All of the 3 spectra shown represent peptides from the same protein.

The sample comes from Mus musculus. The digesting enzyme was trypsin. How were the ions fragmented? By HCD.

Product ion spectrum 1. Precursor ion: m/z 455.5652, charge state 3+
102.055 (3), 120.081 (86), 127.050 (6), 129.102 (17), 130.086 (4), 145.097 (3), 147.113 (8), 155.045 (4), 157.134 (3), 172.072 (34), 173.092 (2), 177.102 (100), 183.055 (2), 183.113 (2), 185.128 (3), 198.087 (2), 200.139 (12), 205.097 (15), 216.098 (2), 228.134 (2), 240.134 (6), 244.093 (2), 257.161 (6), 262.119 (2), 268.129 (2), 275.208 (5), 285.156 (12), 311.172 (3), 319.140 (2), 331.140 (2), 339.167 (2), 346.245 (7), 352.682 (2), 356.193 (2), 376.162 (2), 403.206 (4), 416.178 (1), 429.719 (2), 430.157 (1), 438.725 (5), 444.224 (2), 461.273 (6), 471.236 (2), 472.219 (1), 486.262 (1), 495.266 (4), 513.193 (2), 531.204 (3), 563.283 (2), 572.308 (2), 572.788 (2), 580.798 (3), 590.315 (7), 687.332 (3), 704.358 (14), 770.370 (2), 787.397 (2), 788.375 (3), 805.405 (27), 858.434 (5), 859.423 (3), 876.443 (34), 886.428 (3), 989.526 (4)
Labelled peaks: 147.113: y1 +K; 275.208: y2 +K; 346.245: y3 +A; 461.273: y4 +D; 590.315: y5 +E; 704.358: y6 +N; 352.682: y6++; 805.405: y7 +T; 403.206: y7++; 876.443: y8 +A; 438.725: y8++; 989.526: y9 +I; 495.266: y9++; 580.798: y11++ +GN; 205.097: b2 +GF; 262.119: b3 +G; 376.162: b4 +N; 129.102: y1-H2O; 130.086: y1-NH3; 572.308: y5-H2O; 687.332: y6-NH3; 787.397: y7-H2O; 788.375: y7-NH3; 858.434: y8-H2O; 859.423: y8-NH3; 429.719: y8-H2O++; 486.262: y9-H2O++; 471.236: b5-H2O; 472.219: b5-NH3; 177.102: a2; 145.097: int. AT-CO; 157.134: int. IA-CO; 172.072: int. GN; 173.092: int. AT; 185.128: int. IA; 198.087: int. TN-H2O; 200.139: int. AK; 216.098: int. TN; 228.134: int. NI; 244.093: int. NE; 285.156: int. GNI; 319.140: int. FGN; 356.193: int. GNIA; 416.178: int. ATNE; 430.157: int. NEDA; 102.055: Imm-E; 120.081: Imm-F
Peptide call: GFGNIATNEDAKK
ID confidence: very strong, 99%
Also possible: n/a

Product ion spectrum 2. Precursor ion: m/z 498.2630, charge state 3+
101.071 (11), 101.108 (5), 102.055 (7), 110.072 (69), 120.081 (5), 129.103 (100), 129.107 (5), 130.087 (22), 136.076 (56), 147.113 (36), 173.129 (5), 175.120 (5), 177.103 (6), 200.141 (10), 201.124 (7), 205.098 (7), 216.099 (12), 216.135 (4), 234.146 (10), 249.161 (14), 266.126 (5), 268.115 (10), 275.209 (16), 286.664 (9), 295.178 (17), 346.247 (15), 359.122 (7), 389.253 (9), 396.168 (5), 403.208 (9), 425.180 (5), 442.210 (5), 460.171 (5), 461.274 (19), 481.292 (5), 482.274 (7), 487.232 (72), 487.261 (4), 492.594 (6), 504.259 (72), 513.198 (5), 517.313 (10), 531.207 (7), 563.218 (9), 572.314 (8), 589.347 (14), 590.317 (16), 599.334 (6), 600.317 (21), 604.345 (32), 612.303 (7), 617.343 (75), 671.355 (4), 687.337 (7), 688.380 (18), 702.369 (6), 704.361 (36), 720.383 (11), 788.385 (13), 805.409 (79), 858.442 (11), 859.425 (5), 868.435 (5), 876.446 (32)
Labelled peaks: 147.113: y1 +K; 275.209: y2 +K; 346.247: y3 +A; 461.274: y4 +D; 590.317: y5 +E; 704.361: y6 +N; 805.409: y7 +T; 403.208: y7++; 876.446: y8 +A; 504.259: b5; 617.343: b6 +I; 688.380: b7 +A; 129.103: y1-H2O; 130.087: y1-NH3; 687.337: y6-NH3; 788.385: y7-NH3; 858.442: y8-H2O; 859.425: y8-NH3; 487.232: b5-NH3; 599.334: b6-H2O; 600.317: b6-NH3; 671.355: b7-NH3; 101.108: a1; 589.347: a6; 492.594: prec-NH3+++; 177.103: int. GF-CO; 200.141: int. AK; 205.098: int. GF; 216.099: int. TN; 359.122: int. NED; 460.171: int. TNED; 102.055: Imm-E; 120.081: Imm-F
Peptide call: KGFGNIATNEDAKK
ID confidence: very strong, 99%
Also possible: n/a

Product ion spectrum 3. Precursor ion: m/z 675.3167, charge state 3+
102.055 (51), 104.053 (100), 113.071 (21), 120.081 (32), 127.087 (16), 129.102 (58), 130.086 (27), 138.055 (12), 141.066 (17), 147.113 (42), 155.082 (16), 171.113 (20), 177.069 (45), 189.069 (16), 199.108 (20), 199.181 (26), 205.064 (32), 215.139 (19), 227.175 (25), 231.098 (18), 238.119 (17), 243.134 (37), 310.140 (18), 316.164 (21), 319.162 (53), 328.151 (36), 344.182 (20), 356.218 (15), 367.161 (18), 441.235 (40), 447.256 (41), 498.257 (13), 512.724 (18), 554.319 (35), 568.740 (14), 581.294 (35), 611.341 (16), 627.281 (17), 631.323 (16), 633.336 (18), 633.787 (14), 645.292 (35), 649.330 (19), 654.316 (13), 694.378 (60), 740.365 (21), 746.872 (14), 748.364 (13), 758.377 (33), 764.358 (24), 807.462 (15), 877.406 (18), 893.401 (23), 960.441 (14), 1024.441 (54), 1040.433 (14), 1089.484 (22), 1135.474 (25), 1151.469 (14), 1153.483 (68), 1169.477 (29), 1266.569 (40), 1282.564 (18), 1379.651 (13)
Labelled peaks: 147.113: y1 +K; 319.162: y3 +GD; 447.256: y4 +K; 633.336: y5 +W; 748.364: y6 +D; 877.406: y7 +E; 1024.441: y8 +M[Oxidation]; 512.724: y8++; 1153.483: y9 +E; 1266.569: y10 +I; 633.787: y10++; 1379.651: y11 +L; 746.872: y12++ +L; 205.064: b2 +M[Oxidation]G; 645.292: b6; 758.377: b7 +L; 129.102: y1-H2O; 130.086: y1-NH3; 960.441: y8-CH4SO; 1089.484: y9-CH4SO; 1135.474: y9-H2O; 141.066: b2-CH4SO; 238.119: b3-CH4SO; 581.294: b6-CH4SO; 627.281: b6-H2O; 694.378: b7-CH4SO; 740.365: b7-H2O; 807.462: b8-CH4SO; 177.069: a2; 127.087: int. GP-CO; 155.082: int. GP; 171.113: int. PT-CO; 199.108: int. PT; 199.181: int. LL-CO; 215.139: int. EL-CO; 227.175: int. LL; 231.098: int. TE; 243.134: int. EL; 310.140: int. PTE-H2O; 328.151: int. PTE; 344.182: int. TEL; 356.218: int. ELL; 441.235: int. PTEL; 554.319: int. PTELL; 102.055: Imm-E; 104.053: Imm-M
Peptide call: M[Oxidation]GPTELLIEM[Oxidation]EDWKGDK
ID confidence: strong, 95%
Also possible: n/a

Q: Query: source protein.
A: Fibrinogen beta chain (Fgb, Q8K0E8).

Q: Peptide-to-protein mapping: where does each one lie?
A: KGFGNIATNEDAKK (291-304), GFGNIATNEDAKK (292-304), MGPTELLIEMEDWKGDK (325-341).

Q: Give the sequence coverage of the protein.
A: Coverage: 31 of 481 residues, 6%.